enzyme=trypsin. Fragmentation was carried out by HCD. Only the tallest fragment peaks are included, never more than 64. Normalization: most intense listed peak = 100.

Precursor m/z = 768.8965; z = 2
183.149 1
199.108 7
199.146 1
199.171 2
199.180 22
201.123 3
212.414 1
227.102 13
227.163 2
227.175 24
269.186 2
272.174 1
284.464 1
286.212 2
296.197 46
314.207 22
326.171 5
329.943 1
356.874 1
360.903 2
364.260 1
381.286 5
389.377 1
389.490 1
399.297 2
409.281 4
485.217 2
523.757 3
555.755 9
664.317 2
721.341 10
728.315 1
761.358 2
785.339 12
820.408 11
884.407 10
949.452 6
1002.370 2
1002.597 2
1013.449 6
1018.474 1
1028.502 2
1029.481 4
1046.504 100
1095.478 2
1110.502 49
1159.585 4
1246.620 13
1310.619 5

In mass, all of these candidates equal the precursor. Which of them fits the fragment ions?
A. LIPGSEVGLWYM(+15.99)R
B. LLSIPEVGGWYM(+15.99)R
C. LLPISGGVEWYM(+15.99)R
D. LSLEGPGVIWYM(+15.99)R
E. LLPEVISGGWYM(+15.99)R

Candidate B. Count the b and y ions that match: 3 for A, 10 for B, 4 for C, 3 for D and 5 for E.

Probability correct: 99%
Ion assignments: internal PE-CO = 199.108, a2 = 199.180, internal LS = 201.123, internal PE = 227.102, b2 = 227.175, a3 = 286.212, b3-H2O = 296.197, b3 = 314.207, internal PEV = 326.171, b4-H2O = 409.281, y3 = 485.217, y9-CH4SO^2+ = 523.757, y9^2+ = 555.755, y5-CH4SO = 664.317, y6-CH4SO = 721.341, y5 = 728.315, y6 = 785.339, y7-CH4SO = 820.408, y7 = 884.407, y8-CH4SO = 949.452, y8 = 1013.449, y9-CH4SO = 1046.504, y9 = 1110.502, y10-CH4SO = 1159.585, y11-CH4SO = 1246.620, y11 = 1310.619